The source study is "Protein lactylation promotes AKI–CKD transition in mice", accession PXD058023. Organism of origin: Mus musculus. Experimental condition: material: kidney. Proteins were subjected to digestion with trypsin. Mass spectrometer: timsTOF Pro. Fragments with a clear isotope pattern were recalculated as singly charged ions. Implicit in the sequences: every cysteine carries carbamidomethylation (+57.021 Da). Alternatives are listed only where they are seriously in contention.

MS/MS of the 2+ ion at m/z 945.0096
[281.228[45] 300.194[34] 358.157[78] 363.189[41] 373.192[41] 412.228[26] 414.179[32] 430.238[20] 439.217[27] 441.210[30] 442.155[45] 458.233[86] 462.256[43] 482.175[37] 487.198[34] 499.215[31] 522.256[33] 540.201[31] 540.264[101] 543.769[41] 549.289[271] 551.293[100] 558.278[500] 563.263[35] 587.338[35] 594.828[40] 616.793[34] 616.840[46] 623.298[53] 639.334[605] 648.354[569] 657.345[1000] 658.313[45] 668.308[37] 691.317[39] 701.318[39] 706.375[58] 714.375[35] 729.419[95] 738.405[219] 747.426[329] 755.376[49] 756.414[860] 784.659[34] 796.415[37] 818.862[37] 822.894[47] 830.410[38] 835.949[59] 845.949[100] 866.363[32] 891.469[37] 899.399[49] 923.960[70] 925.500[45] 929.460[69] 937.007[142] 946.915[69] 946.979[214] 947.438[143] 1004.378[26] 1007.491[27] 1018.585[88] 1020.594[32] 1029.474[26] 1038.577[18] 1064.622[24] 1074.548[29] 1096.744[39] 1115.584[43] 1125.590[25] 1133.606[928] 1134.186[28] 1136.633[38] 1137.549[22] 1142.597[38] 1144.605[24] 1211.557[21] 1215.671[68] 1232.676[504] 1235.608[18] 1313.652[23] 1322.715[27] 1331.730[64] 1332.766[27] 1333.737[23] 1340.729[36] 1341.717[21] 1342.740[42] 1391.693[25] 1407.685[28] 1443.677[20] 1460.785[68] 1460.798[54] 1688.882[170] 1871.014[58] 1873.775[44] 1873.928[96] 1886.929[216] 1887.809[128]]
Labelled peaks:
462.256,y4+
549.289,y5+
648.354,y6+
747.426,y7+
1018.585,y9+
1133.606,y10+
1232.676,y11+
616.840,y11++
1331.730,y12+
1460.785,y13+
1688.882,y15+
300.194,b3+
558.278,b5+
657.345,b6+
756.414,b7+
1142.597,b10+
1340.729,b12+
729.419,y7-H2O+
1115.584,y10-H2O+
835.949,y15-H2O++
540.264,b5-H2O+
639.334,b6-H2O+
738.405,b7-H2O+
1322.715,b12-H2O+
First choice: TVVEEVVDGK[hydroxyisobutyryl]VVSSEVK - fairly high, 90%
Elemental formula: C82H141N19O31 | Mass error: +0.3 ppm | Intensity explained: 64% | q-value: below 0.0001 | Taxon: Mus musculus | Measured neutral mass: 1888.005 Da | Order not fixed by the main ion series: T1-V2, G9-K10, S14-K17